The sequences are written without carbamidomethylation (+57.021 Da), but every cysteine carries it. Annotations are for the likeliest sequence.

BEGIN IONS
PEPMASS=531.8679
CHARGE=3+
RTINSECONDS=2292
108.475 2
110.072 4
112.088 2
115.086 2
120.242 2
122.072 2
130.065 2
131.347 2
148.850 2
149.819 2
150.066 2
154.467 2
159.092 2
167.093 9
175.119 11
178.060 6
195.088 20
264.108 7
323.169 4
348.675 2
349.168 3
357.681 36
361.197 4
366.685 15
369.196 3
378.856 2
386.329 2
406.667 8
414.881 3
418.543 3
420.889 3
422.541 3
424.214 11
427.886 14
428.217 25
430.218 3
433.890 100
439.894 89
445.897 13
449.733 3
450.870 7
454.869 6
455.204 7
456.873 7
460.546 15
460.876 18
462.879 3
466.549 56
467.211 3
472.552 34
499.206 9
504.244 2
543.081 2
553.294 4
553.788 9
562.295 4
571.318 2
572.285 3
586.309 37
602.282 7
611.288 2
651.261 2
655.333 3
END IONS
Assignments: 175.119 y1 +R | 361.197 y2 +W | 586.309 y4 +PQ | 455.204 y6 2+ +RS[+79.9663] | 195.088 b2 +GH | 655.333 y5-H3PO4 | 651.261 y9-H3PO4 2+ | 264.108 b3-H3PO4 | 167.093 a2 | 499.206 precursor-H3PO4 3+ | 110.072 immonium H | 112.088 immonium R-NH3 | 159.092 immonium W
Putative peptide: GHS[+79.9663]RS[+79.9663]RS[+79.9663]PQWR
Estimated probability: 99%
Calculated mass: 1592.5800 Da
Intensity explained: 18%
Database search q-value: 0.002
Neutral mass: 1592.582 Da
Residues whose order the peaks leave open: G1-H2, S3-S5, R6-S7, P8-Q9

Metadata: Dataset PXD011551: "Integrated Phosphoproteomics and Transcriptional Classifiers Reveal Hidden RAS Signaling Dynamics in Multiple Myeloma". The specimen is from Homo sapiens. Cells lysed in guanidine HCl, trypsin digested, desalted on C18, phosphopeptides enriched by Fe3+-IMAC; nanoLC 3.5 h gradient on C18, Q Exactive Plus, data-dependent HCD, label-free. enzyme=trypsin. The instrument in this experiment was Q Exactive Plus; ions were fragmented by HCD.